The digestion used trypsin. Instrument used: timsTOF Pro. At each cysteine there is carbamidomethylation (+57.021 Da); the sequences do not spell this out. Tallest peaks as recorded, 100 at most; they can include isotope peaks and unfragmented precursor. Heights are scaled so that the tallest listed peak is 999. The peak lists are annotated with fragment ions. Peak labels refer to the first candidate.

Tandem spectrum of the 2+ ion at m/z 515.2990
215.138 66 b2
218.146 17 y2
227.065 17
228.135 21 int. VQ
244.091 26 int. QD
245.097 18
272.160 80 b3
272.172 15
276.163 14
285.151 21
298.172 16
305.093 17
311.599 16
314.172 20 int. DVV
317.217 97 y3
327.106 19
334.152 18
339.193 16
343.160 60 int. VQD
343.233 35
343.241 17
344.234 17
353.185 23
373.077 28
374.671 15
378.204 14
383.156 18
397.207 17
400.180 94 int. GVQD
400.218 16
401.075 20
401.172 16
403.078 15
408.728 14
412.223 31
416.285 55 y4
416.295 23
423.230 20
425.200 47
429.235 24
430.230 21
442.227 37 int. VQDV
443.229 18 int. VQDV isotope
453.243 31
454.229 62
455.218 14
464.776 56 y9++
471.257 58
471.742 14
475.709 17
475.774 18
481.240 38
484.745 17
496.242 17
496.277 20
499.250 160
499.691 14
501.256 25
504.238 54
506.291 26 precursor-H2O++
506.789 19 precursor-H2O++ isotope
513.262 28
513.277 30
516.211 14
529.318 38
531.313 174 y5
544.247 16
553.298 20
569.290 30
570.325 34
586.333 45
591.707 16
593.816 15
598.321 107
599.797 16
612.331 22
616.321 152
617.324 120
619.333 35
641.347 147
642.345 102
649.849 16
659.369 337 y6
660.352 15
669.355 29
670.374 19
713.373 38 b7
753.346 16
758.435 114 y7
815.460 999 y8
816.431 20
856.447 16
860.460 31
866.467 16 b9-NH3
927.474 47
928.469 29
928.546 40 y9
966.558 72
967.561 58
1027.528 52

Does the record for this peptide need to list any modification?
No, none.

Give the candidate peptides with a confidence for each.
TLGVQDVVAK
Est. probability: 0.99

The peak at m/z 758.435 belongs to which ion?
The ion y7 gives the peak at m/z 758.435; it corresponds to the last 7 residues (VQDVVAK), charge 1+.

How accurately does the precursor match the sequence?
m/z calculated: 515.3006. Resulting error: -3.1 ppm.

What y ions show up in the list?
y2, y3, y4, y5, y6, y7, y8 and y9.